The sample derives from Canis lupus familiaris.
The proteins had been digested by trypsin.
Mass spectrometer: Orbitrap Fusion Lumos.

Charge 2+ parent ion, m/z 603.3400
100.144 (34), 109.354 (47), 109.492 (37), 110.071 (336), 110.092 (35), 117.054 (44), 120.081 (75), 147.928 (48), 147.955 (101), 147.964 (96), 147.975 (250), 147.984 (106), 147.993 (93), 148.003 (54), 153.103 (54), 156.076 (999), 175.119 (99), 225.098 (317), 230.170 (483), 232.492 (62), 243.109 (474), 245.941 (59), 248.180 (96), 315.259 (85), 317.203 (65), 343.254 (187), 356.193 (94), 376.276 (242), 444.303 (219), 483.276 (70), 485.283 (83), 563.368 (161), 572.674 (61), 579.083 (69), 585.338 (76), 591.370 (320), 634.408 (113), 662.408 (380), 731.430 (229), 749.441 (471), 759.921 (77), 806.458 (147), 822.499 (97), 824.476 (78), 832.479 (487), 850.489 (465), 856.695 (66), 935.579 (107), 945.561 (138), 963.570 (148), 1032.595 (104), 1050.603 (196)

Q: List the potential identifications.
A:
- [TMT6plex]-LTFASTLSH | 0.99

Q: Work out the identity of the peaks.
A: y1 156.076, y2 243.109, y3 356.193, b1 343.254, b2 444.303, b3 591.370, b4 662.408, b5 749.441, b6 850.489, b7 963.570, b8 1050.603, y2-H2O 225.098, b5-H2O 731.430, b6-H2O 832.479, b7-H2O 945.561, b8-H2O 1032.595, a1 315.259, a7 935.579, immonium H 110.071, immonium F 120.081, cleaved tag 230.170

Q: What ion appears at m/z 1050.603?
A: m/z 1050.603 is assigned as b8, that is, the first 8 residues (LTFASTLS), charge 1+.

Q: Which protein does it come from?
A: DNA-directed RNA polymerase subunit beta (POLR2B, A0A8I3NPE6), residues 624 to 632.

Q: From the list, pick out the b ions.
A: b1, b2, b3, b4, b5, b6, b7 and b8.

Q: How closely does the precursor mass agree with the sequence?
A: The expected m/z is 603.3400, making the error 0.0 ppm.